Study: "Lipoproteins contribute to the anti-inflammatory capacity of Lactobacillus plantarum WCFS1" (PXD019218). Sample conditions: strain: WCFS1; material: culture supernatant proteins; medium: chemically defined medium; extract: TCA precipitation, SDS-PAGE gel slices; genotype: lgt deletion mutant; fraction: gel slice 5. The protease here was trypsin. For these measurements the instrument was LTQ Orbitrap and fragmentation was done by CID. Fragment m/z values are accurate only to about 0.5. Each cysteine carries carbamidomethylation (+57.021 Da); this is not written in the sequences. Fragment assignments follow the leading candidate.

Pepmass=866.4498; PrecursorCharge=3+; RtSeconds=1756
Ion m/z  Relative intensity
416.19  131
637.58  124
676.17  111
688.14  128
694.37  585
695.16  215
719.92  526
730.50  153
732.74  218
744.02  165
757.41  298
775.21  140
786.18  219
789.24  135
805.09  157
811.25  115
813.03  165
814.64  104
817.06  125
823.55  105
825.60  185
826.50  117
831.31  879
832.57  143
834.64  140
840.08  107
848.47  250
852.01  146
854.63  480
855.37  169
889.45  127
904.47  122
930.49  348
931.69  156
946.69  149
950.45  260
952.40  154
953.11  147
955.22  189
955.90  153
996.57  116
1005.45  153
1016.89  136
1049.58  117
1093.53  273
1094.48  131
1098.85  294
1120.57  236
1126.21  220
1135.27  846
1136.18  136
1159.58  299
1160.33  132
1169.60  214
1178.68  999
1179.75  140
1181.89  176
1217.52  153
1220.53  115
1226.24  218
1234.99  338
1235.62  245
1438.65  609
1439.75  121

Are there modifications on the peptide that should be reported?
No, none.

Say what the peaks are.
mz,ion
694.37,y7
831.31,y8
416.19,y8(2+)
1093.53,y10
1438.65,y13
719.92,y13(2+)
1005.45,y18(2+)
1135.27,y20(2+)
1178.68,y21(2+)
1234.99,y22(2+)
1159.58,b10
952.40,b16(2+)
744.02,b13-H2O(2+)
825.60,b14-H2O(2+) or y15-H2O(2+)
834.64,y15(2+) or b14(2+)
930.49,y9 or b8
1226.24,b22(2+) or y22-H2O(2+)
1094.48,y10 M+1
1439.75,y13 M+1

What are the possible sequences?
* KISPYVNQQTPTFYVHGFQGSAK (prob. 99%)